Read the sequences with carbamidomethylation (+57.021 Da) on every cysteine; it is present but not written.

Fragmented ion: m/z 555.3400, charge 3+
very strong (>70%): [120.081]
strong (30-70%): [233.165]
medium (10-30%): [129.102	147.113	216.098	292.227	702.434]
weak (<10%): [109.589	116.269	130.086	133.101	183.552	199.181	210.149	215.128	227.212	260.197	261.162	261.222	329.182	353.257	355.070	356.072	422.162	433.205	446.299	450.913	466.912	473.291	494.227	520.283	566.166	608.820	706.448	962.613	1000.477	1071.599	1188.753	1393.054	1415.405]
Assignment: FLSQLIQKFISVLK
Match confidence: 0.90
Calculated mass: 1663.0073 Da
Mass error: -5.5 ppm
Matched intensity: 68%
Backbone bonds with an ion: 7 of 13
From protein: RNA helicase aquarius (AQR, O60306)
Organism: Homo sapiens
Neutral mass: 1662.998 Da
Explained peaks: 120.081 = imm(F) | 129.102 = y1-H2O | 130.086 = y1-NH3 | 147.113 = y1 | 216.098 = int SQ | 233.165 = a2 | 260.197 = y2 | 261.162 = b2 | 329.182 = int LSQ | 446.299 = y4 | 473.291 = y8-NH3++ | 702.434 = y12++ | 706.448 = y6 | 962.613 = y8 | 1188.753 = y10

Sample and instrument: Species sampled: Homo sapiens. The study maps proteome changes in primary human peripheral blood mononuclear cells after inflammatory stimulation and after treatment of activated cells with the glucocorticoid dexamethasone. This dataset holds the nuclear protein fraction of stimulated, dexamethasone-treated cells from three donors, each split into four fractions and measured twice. Sample details: material: peripheral blood mononuclear cells; treatment: inflammatory stimulation plus dexamethasone; extract: nuclear proteins; method: Q Exactive LC-MS/MS. Digestion enzyme: trypsin. Which fragmentation method? HCD.